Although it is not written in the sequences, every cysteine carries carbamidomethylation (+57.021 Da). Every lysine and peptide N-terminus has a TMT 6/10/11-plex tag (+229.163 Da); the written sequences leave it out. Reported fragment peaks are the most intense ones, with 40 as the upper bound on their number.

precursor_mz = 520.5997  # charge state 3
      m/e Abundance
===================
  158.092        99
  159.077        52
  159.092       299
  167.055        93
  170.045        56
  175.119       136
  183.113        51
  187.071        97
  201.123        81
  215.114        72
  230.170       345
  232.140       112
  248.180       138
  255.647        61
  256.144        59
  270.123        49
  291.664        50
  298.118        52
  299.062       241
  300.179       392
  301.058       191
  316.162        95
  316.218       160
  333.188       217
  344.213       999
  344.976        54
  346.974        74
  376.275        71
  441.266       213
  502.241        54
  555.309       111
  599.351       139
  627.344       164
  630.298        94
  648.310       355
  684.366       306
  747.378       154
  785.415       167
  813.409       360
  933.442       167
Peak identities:
175.12  y1
232.14  y2
333.19  y3
648.31  y5
747.38  y6
933.44  y8
344.21  b1
441.27  b2
627.34  b3
684.37  b4
813.41  b5
158.09  y1-NH3
215.11  y2-NH3
316.16  y3-NH3
502.24  y4-NH3
630.30  y5-H2O
316.22  a1
599.35  a3
785.42  a5
159.08  int TG
187.07  int GE
159.09  imm(W)
230.17  tag ion
Interpretation: NPWGEVEWTGR, probability 0.99
Mods: only the fixed ones; Monoisotopic mass: 1558.7731 Da; Precursor mass error: +2.7 ppm; Intensity explained: 73%; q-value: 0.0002; Protein's organism: Homo sapiens; Precursor neutral mass: 1558.777 Da; Residues the ladder does not order: E7-W8

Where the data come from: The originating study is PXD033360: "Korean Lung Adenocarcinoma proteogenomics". Species: Homo sapiens. Conditions of this sample: material: lung tissue; clinical group: never-smoker lung adenocarcinoma without EGFR or ALK alteration; extract: tryptic peptides, high-pH reversed-phase fraction, global proteome; fraction: 17. Peptides were generated by digestion with trypsin. Peptides were fragmented with HCD and the spectra were recorded on Q Exactive.